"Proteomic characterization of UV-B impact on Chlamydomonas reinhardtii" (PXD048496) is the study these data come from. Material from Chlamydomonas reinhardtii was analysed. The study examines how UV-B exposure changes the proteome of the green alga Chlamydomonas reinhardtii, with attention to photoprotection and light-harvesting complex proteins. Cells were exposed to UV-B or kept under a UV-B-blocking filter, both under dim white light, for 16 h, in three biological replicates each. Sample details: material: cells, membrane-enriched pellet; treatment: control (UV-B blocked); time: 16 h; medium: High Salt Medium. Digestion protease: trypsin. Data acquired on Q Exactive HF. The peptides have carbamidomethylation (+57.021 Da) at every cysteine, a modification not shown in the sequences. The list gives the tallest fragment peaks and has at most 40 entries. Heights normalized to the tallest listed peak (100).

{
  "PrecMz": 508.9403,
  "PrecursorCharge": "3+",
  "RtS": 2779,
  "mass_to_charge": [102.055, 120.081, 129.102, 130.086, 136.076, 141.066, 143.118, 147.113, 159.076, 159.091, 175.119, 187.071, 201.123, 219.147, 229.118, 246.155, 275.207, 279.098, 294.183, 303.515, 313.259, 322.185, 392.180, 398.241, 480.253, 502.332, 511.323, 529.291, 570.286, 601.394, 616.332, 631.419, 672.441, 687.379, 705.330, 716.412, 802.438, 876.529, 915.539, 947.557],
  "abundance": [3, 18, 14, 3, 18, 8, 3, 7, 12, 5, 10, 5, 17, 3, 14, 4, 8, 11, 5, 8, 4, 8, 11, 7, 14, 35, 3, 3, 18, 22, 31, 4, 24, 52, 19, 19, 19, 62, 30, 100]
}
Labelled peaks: y10 = 947.557, y9 = 876.529, y5 = 502.332, y7 = 672.441, y6 = 601.394, imm Y = 136.076, imm F = 120.081, internal-DL-CO = 201.123, internal-DL = 229.118, y1-H2O = 129.102, a2 = 159.076, internal-YDL = 392.180, internal-YD = 279.098, y2 = 275.207, y1 = 147.113, b2 = 187.071, y1-NH3 = 130.086, imm E = 102.055
Rank 1: GEYDLAGFAVGAVKK - firm
Mods: none | Elemental formula: C70H109N17O21 | Theoretical neutral mass: 1523.7984 Da | Error: +0.4 ppm | Matched intensity: 58% | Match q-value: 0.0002 | Protein: Phosphoribosylformylglycinamidine cyclo-ligase (CHLRE_07g318750v5, A8I6R4) | Species: Chlamydomonas reinhardtii | Precursor neutral mass: 1523.799 Da